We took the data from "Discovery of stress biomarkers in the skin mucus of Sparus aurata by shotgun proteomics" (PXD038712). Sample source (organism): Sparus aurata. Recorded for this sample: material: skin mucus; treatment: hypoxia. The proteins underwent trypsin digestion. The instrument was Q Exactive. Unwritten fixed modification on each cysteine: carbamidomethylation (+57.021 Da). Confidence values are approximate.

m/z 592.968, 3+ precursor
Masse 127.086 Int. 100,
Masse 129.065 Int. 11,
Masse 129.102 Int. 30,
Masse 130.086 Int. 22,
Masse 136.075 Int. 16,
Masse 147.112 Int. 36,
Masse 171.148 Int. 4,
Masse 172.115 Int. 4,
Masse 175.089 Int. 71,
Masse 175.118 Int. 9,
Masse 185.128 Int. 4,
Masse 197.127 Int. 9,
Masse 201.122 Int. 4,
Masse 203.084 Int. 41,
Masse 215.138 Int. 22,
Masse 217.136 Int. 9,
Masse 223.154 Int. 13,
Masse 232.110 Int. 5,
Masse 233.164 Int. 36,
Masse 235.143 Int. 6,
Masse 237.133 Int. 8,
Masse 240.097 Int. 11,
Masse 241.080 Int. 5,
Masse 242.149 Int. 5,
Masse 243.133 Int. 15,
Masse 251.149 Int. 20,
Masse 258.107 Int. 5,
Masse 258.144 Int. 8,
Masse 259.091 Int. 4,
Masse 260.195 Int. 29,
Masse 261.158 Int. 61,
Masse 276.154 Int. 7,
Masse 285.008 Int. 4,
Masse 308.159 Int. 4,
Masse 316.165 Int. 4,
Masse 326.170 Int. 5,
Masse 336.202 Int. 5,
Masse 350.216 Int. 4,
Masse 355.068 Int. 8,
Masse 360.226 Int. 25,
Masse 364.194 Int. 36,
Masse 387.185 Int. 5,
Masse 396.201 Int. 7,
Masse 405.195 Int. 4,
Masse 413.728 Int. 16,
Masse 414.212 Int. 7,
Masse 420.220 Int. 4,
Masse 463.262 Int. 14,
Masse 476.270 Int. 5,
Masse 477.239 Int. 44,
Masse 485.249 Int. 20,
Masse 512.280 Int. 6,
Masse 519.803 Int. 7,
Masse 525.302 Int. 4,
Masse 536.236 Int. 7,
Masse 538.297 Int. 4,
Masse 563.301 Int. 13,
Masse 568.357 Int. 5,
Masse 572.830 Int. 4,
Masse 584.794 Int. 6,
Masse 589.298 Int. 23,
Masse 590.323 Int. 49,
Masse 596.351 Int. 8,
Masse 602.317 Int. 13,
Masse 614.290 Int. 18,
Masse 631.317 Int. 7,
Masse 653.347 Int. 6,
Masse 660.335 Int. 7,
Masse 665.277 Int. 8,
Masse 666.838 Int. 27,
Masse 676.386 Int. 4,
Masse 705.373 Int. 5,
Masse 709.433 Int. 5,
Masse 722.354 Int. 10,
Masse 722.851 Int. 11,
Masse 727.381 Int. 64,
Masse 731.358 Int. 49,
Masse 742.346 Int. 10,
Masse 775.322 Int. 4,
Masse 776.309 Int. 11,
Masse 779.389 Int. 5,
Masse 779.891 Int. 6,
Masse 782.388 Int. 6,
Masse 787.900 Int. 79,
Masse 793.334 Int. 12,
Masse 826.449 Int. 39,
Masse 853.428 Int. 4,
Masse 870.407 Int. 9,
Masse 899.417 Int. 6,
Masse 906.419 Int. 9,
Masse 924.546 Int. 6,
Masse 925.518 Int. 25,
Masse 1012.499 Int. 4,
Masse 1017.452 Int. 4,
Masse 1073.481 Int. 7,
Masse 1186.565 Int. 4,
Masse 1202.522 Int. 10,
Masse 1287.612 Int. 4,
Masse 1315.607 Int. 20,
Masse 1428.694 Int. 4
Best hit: AMLEEERQNLSSELK 0.99
PTMs: none; Intensity explained: 30%; Source protein: Myosin-10-like (myh14, A0A671X9Y8); Protein's organism: Sparus aurata; Precursor neutral mass: 1775.882 Da
Assigned peaks:
y1-H2O: 129.102
y1-NH3: 130.086
y1: 147.112
a2: 175.089
b2: 203.084
y2: 260.195
b3: 316.165
y4: 476.270
y5: 563.301
y10(2+): 602.317
y11(2+): 666.838
y6: 676.386
y12-H2O(2+): 722.354
y12-NH3(2+): 722.851
y12(2+): 731.358
y13-NH3(2+): 779.389
y13-NH3(2+) 13C: 779.891
y13(2+): 787.900
y14(2+): 853.428
Probably co-isolated: FLVVHLGGTSR (2+, m/z 593.34): y1 175.118, b2 261.158, b3 360.226, y4 420.220, y5 477.239, y6 590.323, b5 596.351, b6 709.433, y7 727.381, y8 826.449, y9 925.518